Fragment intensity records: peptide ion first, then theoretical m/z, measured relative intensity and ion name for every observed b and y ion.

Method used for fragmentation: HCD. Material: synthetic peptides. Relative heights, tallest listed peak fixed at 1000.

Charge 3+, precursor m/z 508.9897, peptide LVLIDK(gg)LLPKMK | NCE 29
```text
147.1128: 60 y1
213.1598: 310 b2
252.1541: 10 y4^2
278.1533: 70 y2
326.2438: 40 b3
406.2483: 20 y3
486.3072: 80 y7^2
503.3010: 460 y4
543.8206: 220 y8^2
600.3627: 270 y9^2
616.3851: 110 y5
656.9047: 1000 y10^2
706.4389: 180 y11^2
729.4691: 80 y6
796.4927: 20 b6
909.5768: 40 b7
971.6071: 40 y7
1086.6340: 130 y8
1199.7180: 10 y9
```

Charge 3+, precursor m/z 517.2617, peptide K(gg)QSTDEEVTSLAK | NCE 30
```text
147.1128: 480 y1
218.1499: 220 y2
260.1605: 50 y5^2
309.6947: 80 y6^2
331.2340: 120 y3
371.2037: 120 b2
418.2660: 260 y4
458.2358: 60 b3
519.3137: 1000 y5
559.2834: 130 b4
618.3821: 700 y6
674.3104: 330 b5
747.4247: 450 y7
803.3530: 370 b6
876.4673: 120 y8
932.3956: 490 b7
991.4942: 60 y9
```

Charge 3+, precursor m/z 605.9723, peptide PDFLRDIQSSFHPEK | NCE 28
```text
147.1128: 270 y1
187.1077: 50 y3^2
213.0870: 340 b2
276.1554: 30 y2
329.1714: 30 y5^2
372.6874: 340 y6^2
373.2082: 660 y3
416.2034: 40 y7^2
429.2294: 60 b7^2
493.2587: 210 b8^2
510.2671: 50 y4
536.7747: 120 y9^2
580.2908: 30 b10^2
594.2882: 140 y10^2
657.3355: 40 y5
672.3387: 60 y11^2
722.3544: 390 b12^2
728.8808: 160 y12^2
744.3675: 260 y6
802.4150: 740 y13^2
831.3995: 670 y7
835.4021: 110 b14^2
857.4516: 190 b7
859.9285: 1000 y14^2
959.4581: 100 y8
1306.6426: 130 b11
```